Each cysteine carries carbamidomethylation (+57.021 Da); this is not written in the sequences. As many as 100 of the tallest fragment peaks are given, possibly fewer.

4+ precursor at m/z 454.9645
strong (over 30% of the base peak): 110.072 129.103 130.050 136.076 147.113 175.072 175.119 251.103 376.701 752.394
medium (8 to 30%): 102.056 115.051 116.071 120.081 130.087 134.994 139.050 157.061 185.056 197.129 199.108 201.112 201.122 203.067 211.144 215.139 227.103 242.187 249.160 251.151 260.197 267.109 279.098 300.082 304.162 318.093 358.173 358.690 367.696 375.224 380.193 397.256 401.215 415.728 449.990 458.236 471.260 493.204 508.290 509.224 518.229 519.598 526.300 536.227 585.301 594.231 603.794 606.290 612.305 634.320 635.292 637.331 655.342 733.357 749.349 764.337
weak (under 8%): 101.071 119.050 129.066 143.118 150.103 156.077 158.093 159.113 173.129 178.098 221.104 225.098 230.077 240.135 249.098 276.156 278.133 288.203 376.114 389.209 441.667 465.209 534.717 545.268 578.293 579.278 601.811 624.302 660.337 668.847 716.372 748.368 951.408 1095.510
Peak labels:
147.11  y1+
260.20  y2+
397.26  y3+
526.30  y4+
655.34  y5+
752.39  y6+
376.70  y6++
1095.51  y9+
612.31  y10++
668.85  y11++
203.07  b2+
318.09  b3+
951.41  b8+
129.10  y1-H2O+
130.09  y1-NH3+
242.19  y2-H2O+
508.29  y4-H2O+
637.33  y5-H2O+
367.70  y6-H2O++
603.79  y10-NH3++
660.34  y11-NH3++
185.06  b2-H2O+
300.08  b3-H2O+
175.07  a2+
199.11  int. PE-CO
227.10  int. PE
230.08  int. ND
249.10  int. EH-H2O
251.10  int. DY-CO
251.15  int. HL
267.11  int. EH
279.10  int. DY
358.17  int. KND
380.19  int. EHL
471.26  int. LKND
493.20  int. PEEH
606.29  int. PEEHL
102.06  imm E
110.07  imm H
136.08  imm Y
First choice: DSDYLKNDNPEEHLK - secure
Modified residues: none; Chemical formula: C77H117N21O30; Theoretical neutral mass: 1815.8275 Da; Protein: Transport and Golgi organization protein 1 homolog (MIA3, Q5JRA6); Species: Homo sapiens; Neutral mass: 1815.829 Da; Residues whose order the peaks leave open: D1-S2, N7-D8

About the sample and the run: The sample was obtained from Homo sapiens. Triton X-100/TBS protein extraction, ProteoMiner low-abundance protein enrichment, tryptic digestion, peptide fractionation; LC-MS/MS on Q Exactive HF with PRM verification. Sample conditions: material: bladder tissue; method: LC-MS/MS, Q Exactive HF. Proteins were digested with trypsin. Fragmentation | HCD.